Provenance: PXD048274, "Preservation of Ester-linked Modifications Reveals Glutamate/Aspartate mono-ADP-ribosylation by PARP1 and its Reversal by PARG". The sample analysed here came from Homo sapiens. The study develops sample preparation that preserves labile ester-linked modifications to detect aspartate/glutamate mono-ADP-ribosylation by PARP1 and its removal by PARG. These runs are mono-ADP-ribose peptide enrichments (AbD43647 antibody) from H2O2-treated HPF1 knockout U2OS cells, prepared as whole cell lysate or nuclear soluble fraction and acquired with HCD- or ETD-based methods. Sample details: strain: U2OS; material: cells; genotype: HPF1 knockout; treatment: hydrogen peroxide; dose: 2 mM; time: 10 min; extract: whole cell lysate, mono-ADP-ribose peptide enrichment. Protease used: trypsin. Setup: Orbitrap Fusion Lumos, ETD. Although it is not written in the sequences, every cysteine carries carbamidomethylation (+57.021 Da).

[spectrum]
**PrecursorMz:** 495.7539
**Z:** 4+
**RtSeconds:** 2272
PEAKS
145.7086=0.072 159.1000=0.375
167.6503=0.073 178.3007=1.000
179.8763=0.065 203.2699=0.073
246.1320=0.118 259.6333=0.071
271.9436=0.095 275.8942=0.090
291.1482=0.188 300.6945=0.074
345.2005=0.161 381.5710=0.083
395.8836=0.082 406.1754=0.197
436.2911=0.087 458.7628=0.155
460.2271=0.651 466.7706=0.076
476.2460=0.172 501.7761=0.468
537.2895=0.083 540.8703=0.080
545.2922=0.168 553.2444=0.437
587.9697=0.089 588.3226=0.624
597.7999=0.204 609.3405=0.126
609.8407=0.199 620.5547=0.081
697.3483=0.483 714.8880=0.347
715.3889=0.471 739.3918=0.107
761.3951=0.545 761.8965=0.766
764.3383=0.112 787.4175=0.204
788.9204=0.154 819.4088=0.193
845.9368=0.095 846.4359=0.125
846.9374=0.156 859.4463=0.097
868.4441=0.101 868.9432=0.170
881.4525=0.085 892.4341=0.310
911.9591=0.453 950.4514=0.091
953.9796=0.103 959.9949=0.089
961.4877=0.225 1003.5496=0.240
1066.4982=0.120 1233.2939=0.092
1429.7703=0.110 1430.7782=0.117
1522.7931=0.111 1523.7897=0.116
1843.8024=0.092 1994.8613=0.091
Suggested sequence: LCDFNPKSSKQAKDVSR
Probability correct: 99%
Monoisotopic mass: 1978.9895 Da | Error: -1.5 ppm | Bond coverage: 13 of 16 | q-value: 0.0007 | Protein match: Clathrin light chain A (CLTA, P09496) | Organism: Homo sapiens | Observed mass: 1978.986 Da
Ion assignments: 159.1000: z1, 246.1320: z2, 291.1482: c2, 345.2005: z3, 406.1754: c3, 460.2271: z4, 476.2460: y4, 501.7761: z9++, 545.2922: z10++, 553.2444: c4, 588.3226: z5, 597.7999: c10++, 609.3405: z11++, 697.3483: c12++, 714.8880: z13++, 715.3889: z13++ isotope, 761.3951: c13++, 761.8965: c13++ isotope, 764.3383: c6, 787.4175: z7, 845.9368: z15++, 846.4359: z15++ isotope, 846.9374: z15++ 2nd isotope, 868.4441: c15++, 868.9432: c15++ isotope, 892.4341: c7, 911.9591: c16++, 1003.5496: z9+H, 1066.4982: c9, 1429.7703: z13+H, 1430.7782: z13+H isotope